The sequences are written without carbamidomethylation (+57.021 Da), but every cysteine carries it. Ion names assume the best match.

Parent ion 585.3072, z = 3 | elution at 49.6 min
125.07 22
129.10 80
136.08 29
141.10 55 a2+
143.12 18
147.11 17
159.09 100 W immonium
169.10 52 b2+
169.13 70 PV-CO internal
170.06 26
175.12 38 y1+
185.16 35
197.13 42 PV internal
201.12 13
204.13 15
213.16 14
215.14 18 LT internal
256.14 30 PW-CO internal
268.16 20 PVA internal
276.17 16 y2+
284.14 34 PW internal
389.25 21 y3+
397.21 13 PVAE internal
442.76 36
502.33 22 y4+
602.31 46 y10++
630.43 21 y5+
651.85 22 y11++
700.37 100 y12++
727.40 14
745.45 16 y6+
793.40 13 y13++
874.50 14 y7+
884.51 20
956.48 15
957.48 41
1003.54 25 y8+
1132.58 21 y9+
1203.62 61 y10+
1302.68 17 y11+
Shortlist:
1. APWPVAEEEDKILTR (very strong, 99%)
Modifications: none | Chemical formula: C79H124N20O25 | Calculated monoisotopic mass: 1752.9046 Da | Error: -2.8 ppm | Explained intensity: 69% | Bond coverage: 13 of 14 | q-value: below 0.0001 | From protein: leucine--tRNA ligase (PHATRDRAFT_11088, B7FUC3) | Protein positions: 914-928 | Order taken from the database: A1-P2

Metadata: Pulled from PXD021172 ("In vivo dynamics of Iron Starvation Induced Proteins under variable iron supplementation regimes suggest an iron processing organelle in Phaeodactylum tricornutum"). organism=Phaeodactylum tricornutum. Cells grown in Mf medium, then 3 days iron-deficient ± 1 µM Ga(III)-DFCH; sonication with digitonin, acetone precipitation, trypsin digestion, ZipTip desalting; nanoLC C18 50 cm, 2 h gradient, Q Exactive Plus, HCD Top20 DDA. Conditions of this sample: material: cells. The protein sample was treated with trypsin for digestion. MS/MS acquired on Q Exactive Plus.